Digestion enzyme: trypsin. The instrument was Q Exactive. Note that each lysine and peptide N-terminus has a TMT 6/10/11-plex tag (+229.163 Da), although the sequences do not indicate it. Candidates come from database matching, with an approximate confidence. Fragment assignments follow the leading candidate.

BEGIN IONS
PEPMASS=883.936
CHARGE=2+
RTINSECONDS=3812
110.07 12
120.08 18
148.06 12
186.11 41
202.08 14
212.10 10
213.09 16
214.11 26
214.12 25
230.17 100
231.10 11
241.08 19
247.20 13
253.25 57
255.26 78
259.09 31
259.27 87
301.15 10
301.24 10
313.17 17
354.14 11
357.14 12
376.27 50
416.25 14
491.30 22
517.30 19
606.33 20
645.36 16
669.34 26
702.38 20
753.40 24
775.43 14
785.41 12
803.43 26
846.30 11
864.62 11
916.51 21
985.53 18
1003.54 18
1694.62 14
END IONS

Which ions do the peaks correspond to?
m/z 148.06: y1
m/z 230.17: cleaved tag
m/z 259.09: y2-H2O
m/z 416.25: b1
m/z 517.30: b2
m/z 645.36: b3
m/z 702.38: b4
m/z 775.43: a5
m/z 785.41: b5-H2O
m/z 803.43: b5
m/z 916.51: b6
m/z 985.53: b7-H2O
m/z 1003.54: b7

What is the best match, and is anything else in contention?
WTQGTLSISGTEEE - 99%

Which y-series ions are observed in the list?
y1.

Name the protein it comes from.
Carboxypeptidase (KIW84_064906, A0A9D4WDI8, Pisum sativum), residues 483 to 496 (other genes whose proteins hold it: 1).

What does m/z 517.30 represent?
It is b2 at m/z 517.30: the first 2 residues (WT), charge 1+.